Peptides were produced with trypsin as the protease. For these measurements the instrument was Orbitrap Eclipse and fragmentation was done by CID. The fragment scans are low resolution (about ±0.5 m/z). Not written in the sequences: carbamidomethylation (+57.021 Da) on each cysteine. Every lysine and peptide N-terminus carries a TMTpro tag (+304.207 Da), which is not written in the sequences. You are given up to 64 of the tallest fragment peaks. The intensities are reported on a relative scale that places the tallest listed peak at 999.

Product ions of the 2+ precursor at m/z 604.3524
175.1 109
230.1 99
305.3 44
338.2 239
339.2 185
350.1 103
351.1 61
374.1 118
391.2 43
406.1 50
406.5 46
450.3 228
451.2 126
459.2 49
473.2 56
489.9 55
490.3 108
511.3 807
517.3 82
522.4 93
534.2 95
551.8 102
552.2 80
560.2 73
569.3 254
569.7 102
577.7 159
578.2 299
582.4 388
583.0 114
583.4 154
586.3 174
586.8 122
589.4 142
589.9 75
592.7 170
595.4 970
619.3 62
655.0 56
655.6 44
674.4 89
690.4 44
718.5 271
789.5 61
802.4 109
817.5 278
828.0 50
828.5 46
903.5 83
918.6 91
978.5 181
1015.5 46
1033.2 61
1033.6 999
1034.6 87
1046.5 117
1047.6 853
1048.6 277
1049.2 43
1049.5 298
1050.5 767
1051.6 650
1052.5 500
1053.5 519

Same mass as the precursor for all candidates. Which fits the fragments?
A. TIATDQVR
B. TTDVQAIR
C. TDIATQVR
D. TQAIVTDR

D, that is, TQAIVTDR.

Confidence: 99%
Peak annotations:
- y1, 175.1
- y3-NH3, 374.1
- y3, 391.2
- b1, 406.1
- y4-NH3, 473.2
- y4, 490.3
- b2-NH3, 517.3
- b2, 534.2
- y5-NH3, 586.3
- prec-H2O++, 595.4
- y6, 674.4
- a4, 690.4
- b4, 718.5
- a5, 789.5
- y7, 802.4
- b5, 817.5
- b6, 918.6
- b7-H2O, 1015.5
- b7, 1033.6
- b7 iso1, 1034.6